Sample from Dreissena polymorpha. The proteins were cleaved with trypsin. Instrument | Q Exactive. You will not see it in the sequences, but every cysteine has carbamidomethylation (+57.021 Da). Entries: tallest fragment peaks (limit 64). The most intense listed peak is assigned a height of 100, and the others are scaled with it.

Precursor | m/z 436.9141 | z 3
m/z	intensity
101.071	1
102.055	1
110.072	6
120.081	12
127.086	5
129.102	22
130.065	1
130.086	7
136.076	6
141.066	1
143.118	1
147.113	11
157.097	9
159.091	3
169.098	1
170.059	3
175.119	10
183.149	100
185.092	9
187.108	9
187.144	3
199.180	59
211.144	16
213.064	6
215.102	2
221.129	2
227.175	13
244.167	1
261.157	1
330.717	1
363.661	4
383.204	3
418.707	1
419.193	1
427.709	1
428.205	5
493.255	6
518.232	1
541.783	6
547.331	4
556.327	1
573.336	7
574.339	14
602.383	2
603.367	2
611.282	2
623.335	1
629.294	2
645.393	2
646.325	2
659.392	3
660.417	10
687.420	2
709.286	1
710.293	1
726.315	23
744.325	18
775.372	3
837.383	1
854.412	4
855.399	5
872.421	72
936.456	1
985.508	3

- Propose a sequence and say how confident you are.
  LLPIPERNNDK - 99%

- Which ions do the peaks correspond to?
  imm E (102.055), y1-18 (129.102), y1-17 (130.086), y1 (147.113), a2 (199.180), b2 (227.175), internal PER (383.204), y7-18(2+) (427.709), y7-17(2+) (428.205), y8(2+) (493.255), y9(2+) (541.783), y5-17 (629.294), b6-18 (645.393), y5 (646.325), internal PERNND (726.315), y6 (775.372), y7-18 (854.412), y7-17 (855.399), y7 (872.421), y8 (985.508)

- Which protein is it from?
  Salivary lipocalin (DPMN_165829, A0A9D4IX11), residues 99 to 109.